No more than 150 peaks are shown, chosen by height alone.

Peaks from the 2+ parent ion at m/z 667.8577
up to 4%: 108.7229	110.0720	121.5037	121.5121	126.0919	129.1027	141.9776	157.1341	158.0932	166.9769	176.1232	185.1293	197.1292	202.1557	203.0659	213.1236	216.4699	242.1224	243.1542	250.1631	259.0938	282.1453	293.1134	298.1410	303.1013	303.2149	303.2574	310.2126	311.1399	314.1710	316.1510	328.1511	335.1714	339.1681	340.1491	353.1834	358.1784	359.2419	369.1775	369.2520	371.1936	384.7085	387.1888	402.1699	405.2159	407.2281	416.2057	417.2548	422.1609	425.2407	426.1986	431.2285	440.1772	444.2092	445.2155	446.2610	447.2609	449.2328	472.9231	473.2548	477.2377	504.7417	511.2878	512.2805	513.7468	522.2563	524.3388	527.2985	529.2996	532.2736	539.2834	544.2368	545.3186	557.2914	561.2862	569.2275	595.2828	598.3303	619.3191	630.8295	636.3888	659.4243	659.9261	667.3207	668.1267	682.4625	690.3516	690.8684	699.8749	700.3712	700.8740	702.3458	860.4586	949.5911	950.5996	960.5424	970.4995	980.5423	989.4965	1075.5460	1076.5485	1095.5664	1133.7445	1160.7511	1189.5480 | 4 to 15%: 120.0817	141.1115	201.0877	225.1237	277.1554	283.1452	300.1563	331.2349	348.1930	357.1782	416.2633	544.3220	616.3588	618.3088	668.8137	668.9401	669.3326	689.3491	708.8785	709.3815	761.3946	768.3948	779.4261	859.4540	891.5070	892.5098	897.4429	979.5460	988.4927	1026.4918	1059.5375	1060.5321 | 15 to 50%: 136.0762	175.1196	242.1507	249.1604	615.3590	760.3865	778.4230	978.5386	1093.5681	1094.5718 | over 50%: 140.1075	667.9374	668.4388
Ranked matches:
- GK(+56.03)DSLYAQGK(+56.03)R, probability 90%
Modified residues: propionylation on K2 and propionylation on K10
Elemental formula: C58H95N17O19
Theoretical neutral mass: 1333.6990 Da
Error: +1.4 ppm
Intensity explained: 43%
Bond coverage: 9 of 10
Protein: Large ribosomal subunit protein eL42 (RPL36A, P83881)
Position in protein: 29-39
Protein's organism: Homo sapiens
Stretches of unproven order: G1-K2
Labelled peaks:
- imm. Y, 136.0762
- y1-NH3, 158.0932
- y1, 175.1196
- y1 13C, 176.1232
- int DS, 203.0659
- b2-NH3, 225.1237
- b2, 242.1507
- b2 13C, 243.1542
- int LY-CO, 249.1604
- int LY-CO 13C, 250.1631
- int LY, 277.1554
- int DSL-H2O, 298.1410
- int K(+56.03)D, 300.1563
- int DSL, 316.1510
- b3-H2O, 339.1681
- b3-NH3, 340.1491
- int LYA, 348.1930
- b3, 357.1782
- b3 13C, 358.1784
- y2, 359.2419
- int K(+56.03)DS-H2O, 369.1775
- int K(+56.03)DS, 387.1888
- y3, 416.2633
- b4-H2O, 426.1986
- b4, 444.2092
- b4 13C, 445.2155
- y7^2+, 446.2610
- y4-NH3, 527.2985
- a5, 529.2996
- b5-H2O, 539.2834
- y4, 544.3220
- b5, 557.2914
- y5-NH3, 598.3303
- y5, 615.3590
- y5 13C, 616.3588
- y10-NH3^2+, 630.8295
- b6-H2O, 702.3458
- y6, 778.4230
- y6 13C, 779.4261
- y7, 891.5070
- y7 13C, 892.5098
- y8, 978.5386
- y8 13C, 979.5460
- y8 13C2, 980.5423
- y9, 1093.5681
- y9 13C, 1094.5718
- y9 13C2, 1095.5664

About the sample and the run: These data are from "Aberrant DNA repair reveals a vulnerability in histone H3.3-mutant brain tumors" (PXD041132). Biological source: Homo sapiens. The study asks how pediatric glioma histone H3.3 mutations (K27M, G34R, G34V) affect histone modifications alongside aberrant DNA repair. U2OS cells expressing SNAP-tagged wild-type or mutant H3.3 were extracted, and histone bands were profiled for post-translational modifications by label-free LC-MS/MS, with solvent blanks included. Sample details: strain: U2OS; material: cells (histone gel bands from total extract). For digestion, trypsin was used. Acquired on Q Exactive HF with HCD.